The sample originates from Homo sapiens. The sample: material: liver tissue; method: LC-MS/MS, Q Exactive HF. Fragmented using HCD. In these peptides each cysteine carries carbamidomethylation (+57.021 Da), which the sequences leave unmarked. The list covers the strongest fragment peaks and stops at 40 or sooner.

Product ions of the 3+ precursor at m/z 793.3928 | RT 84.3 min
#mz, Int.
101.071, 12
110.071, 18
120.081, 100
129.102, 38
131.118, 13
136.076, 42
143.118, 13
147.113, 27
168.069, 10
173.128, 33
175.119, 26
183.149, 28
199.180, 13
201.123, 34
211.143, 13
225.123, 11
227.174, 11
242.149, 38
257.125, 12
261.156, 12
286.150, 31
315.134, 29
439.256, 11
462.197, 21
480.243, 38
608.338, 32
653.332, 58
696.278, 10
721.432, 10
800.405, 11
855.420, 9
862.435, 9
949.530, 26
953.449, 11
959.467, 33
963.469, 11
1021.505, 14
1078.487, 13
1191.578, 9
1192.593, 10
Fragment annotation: y1 +K at 147.11; y2 +N at 261.16; y6 at 653.33; y7 +F at 800.41; y8 +Y at 963.47; y9 +D at 1078.49; y10 +I at 1191.58; b2 +IQ at 242.15; y1-H2O at 129.10; b2-NH3 at 225.12; internal PIID at 439.26; immonium Q at 101.07; immonium H at 110.07; immonium F at 120.08; immonium Y at 136.08
Assignment: IQICNNFSPIIDYFPGTHNK
Probability: 90%
Other possibilities: -
Error: +1.7 ppm | Bonds covered: 8 of 19 | Protein match: Cytochrome P450 2C9 (CYP2C9, P11712) | Location: 213-232 | Stretches of unproven order: I1-Q2, I3-I10, P15-H18